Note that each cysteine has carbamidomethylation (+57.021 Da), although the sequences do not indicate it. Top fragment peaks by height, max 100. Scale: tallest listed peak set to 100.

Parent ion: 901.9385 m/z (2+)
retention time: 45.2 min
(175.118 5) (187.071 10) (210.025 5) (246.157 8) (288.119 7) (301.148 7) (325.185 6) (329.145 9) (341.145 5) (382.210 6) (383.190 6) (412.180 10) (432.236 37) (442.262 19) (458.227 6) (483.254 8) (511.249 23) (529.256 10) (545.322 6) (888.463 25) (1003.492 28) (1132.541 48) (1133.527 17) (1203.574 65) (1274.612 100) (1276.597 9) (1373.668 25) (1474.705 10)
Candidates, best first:
- AAGETVAAEDNQTIWAR: 99%
Modifications: none
Molecular formula: C76H119N23O28
Theoretical neutral mass: 1801.8595 Da
Error: +1.6 ppm
Share of listed intensity explained: 83%
Taxon: Amycolatopsis mediterranei
Precursor neutral mass: 1801.862 Da
Order not fixed by the main ion series: A1-E4, N11-T13
Labelled peaks:
175.118	y_1
187.071	int GE
246.157	y_2
288.119	int GET
301.148	a_4
329.145	b_4
412.180	b_5-H2O
432.236	y_3
511.249	b_6-H2O
529.256	b_6
545.322	y_4
888.463	y_7
1003.492	y_8
1132.541	y_9
1203.574	y_10
1274.612	y_11
1373.668	y_12
1474.705	y_13

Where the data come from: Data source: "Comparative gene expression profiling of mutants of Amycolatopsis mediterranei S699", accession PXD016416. This sample is of Amycolatopsis mediterranei S699 origin. Experimental condition: material: cells. Digestion of the proteins employed trypsin. The data come from Q Exactive.